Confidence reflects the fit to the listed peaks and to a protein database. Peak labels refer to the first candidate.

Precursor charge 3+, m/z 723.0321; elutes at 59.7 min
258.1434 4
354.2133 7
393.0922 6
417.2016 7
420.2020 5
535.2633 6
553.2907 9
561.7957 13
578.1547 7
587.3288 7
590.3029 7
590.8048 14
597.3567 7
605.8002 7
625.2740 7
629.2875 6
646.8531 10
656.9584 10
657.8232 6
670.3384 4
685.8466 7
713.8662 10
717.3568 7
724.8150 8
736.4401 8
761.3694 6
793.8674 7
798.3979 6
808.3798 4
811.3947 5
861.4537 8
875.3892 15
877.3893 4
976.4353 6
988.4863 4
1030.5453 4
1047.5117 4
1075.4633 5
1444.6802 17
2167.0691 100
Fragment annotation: 420.2020 is y3, 670.3384 is y5, 798.3979 is y6, 561.7957 is y9^2+, 590.3029 is y10^2+, 646.8531 is y11^2+, 875.3892 is b7, 988.4863 is b8, 553.2907 is y9-17^2+, 717.3568 is precursor-17^3+, 2167.0691 is precursor
Putative peptide: RTFEPEDIGPNIQLHMNR
P(correct): 90%
PTMs: none
Precursor error: +4.8 ppm
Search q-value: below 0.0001

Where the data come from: The sample is from Flavobacterium johnsoniae. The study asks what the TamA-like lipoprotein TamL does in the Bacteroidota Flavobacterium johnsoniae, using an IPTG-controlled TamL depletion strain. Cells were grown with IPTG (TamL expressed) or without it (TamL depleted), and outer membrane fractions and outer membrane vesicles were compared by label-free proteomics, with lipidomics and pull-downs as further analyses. Recorded for this sample: medium: CYE medium. Protein cleavage by trypsin. Analysis was carried out on timsTOF Pro.